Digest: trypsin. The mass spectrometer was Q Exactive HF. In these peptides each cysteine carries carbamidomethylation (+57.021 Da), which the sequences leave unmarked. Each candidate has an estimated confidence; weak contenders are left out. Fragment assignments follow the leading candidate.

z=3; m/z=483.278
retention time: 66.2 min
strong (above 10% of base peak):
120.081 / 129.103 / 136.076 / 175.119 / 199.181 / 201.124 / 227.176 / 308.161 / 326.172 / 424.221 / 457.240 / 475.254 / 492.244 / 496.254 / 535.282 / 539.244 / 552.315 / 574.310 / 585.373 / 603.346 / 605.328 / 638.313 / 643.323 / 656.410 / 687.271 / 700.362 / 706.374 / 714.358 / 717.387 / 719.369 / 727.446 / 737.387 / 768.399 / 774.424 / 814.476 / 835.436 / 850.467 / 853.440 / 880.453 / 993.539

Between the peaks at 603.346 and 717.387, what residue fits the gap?
The gap equals 114.041 and corresponds to asparagine (N), which has a residue mass of 114.043.

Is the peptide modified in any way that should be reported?
None to report.

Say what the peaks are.
129.103 (y1-H2O); 136.076 (imm(Y)); 199.181 (a2); 201.124 (y2-NH3); 227.176 (b2); 457.240 (y4-H2O); 475.254 (y4); 603.346 (y5); 700.362 (y6-NH3); 717.387 (y6); 880.453 (y7); 993.539 (y8)

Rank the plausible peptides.
LIEVLYNKEQAK (prob. 0.99)
Looks chimeric with: IFTIESTR/2 at m/z 483.77, with 175.119 (y1); 492.244 (y4); 605.328 (y5); 706.374 (y6); 853.440 (y7)